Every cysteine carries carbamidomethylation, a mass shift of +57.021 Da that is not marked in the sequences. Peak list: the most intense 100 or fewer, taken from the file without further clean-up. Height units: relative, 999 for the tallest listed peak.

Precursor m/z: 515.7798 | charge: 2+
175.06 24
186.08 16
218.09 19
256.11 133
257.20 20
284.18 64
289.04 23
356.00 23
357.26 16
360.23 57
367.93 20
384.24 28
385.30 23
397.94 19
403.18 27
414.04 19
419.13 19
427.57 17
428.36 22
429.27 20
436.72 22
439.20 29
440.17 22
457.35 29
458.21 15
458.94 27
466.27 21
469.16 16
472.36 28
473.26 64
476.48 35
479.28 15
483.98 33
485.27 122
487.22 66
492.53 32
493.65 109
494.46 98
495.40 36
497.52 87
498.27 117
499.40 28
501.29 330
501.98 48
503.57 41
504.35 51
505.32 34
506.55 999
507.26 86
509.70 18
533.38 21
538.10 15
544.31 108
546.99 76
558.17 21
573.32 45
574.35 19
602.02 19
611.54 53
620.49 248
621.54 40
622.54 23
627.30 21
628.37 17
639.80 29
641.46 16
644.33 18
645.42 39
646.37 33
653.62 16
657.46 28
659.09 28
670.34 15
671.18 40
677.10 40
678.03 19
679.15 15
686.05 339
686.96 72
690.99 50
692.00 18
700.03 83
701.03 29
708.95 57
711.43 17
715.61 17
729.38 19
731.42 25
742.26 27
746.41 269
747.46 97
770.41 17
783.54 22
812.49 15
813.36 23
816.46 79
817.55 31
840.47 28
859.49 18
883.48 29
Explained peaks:
506.55,parent-H2O 2+
544.31,y6
487.22,b4
473.26,y5
360.23,y4
671.18,b6
657.46,y7
742.26,b7
289.04,y3
813.36,b8
558.17,b5
Peptide matches:
#1 (carb)-DTNLALAAAK, probability 70%
Neutral mass: 1029.545 Da

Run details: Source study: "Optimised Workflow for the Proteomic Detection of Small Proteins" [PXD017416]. The sample is from Bacillus subtilis subsp. subtilis str. 168. Conditions of this sample: strain: 168 trp+; material: cells; extract: Lys-C digest; method: LTQ Orbitrap Elite, CID. Fragment ions were generated by CID. Fragment masses are of low resolution, good to about 0.5 m/z.